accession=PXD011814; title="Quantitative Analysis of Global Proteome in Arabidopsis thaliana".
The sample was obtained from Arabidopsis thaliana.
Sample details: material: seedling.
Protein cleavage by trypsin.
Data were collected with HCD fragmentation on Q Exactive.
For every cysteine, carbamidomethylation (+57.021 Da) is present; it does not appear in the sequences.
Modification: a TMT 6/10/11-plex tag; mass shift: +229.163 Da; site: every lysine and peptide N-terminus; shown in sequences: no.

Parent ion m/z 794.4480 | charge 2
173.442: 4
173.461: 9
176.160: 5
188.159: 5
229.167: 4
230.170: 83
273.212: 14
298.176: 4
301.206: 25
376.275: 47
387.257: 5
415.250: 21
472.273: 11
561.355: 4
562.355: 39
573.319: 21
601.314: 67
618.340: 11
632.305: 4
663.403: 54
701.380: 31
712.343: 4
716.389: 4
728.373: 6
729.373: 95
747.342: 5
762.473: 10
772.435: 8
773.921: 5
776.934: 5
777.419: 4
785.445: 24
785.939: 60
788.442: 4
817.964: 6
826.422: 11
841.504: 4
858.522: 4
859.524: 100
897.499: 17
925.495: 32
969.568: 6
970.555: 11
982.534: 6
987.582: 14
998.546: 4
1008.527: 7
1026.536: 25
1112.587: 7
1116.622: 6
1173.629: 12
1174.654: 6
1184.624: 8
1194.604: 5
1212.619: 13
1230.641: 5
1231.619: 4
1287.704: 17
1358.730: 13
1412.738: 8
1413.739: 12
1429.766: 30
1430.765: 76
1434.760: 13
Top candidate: ANGEQPVTWK (0.99)
PTMs: only the fixed ones
Elemental formula: C66[13C]8H116N16[15N]2O20
Error: -0.5 ppm
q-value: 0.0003
Assigned peaks:
- 230.17: tag ion
- 273.21: a1
- 298.18: int. PVT
- 301.21: b1
- 376.28: y1
- 387.26: a2
- 415.25: b2
- 472.27: b3
- 562.36: y2
- 573.32: a4
- 601.31: b4
- 663.40: y3
- 701.38: a5
- 712.34: b5-NH3
- 729.37: b5
- 762.47: y4
- 785.45: precursor-H2O++
- 785.94: precursor-NH3++
- 826.42: b6
- 841.50: y5-H2O
- 859.52: y5
- 897.50: a7
- 925.50: b7
- 969.57: y6-H2O
- 970.56: y6-NH3
- 987.58: y6
- 998.55: a8
- 1008.53: b8-H2O
- 1026.54: b8
- 1116.62: y7
- 1184.62: a9
- 1194.60: b9-H2O
- 1212.62: b9